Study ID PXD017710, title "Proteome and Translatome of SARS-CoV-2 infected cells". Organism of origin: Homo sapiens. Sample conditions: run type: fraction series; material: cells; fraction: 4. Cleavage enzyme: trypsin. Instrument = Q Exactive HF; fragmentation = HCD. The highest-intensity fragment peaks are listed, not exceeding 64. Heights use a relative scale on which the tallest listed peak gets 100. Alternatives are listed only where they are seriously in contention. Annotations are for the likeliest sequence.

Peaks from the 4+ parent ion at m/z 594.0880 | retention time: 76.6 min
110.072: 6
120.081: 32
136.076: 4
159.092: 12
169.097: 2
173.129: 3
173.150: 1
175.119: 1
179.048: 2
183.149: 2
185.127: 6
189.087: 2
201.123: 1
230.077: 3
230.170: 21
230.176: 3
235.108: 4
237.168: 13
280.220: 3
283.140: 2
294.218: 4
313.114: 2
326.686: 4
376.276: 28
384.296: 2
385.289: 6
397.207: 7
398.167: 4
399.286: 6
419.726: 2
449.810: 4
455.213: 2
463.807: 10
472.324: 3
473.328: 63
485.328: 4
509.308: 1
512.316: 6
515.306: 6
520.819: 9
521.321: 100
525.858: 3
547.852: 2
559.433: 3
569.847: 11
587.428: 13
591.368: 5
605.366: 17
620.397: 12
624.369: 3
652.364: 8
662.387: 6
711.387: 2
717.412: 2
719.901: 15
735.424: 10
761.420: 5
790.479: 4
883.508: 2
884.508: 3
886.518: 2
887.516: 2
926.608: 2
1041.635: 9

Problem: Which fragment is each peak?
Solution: {"b5++": 521.321, "y2+": 473.328, "imm. F": 120.081, "y1+": 376.276, "cleaved tag": 230.170, "b7++": 605.366, "b9++": 719.901, "y2++": 237.168, "b1+": 587.428, "y3+": 620.397, "b6++": 569.847, "y4+": 735.424, "b4++": 463.807, "b5+": 1041.635, "b5-H2O++": 512.316, "b8++": 662.387, "b3++": 399.286, "b10-H2O++": 761.420, "b1++": 294.218, "internal DPAN": 398.167, "a1+": 559.433, "internal TV-CO": 173.129, "internal ND": 230.077, "internal PIED": 455.213, "internal PA": 169.097, "b4+": 926.608, "internal PAN": 283.140, "b9-NH3++": 711.387, "y4-H2O+": 717.412, "internal TV": 201.123}

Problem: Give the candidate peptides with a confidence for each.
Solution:
1. (+229.16)-K(+229.16)PIEDPANDTVDFPK(+229.16) (secure, 99%)

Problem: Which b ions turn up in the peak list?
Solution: b1, b3, b4, b5, b6, b7, b8 and b9.

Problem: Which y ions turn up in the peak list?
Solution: y1, y2, y3 and y4.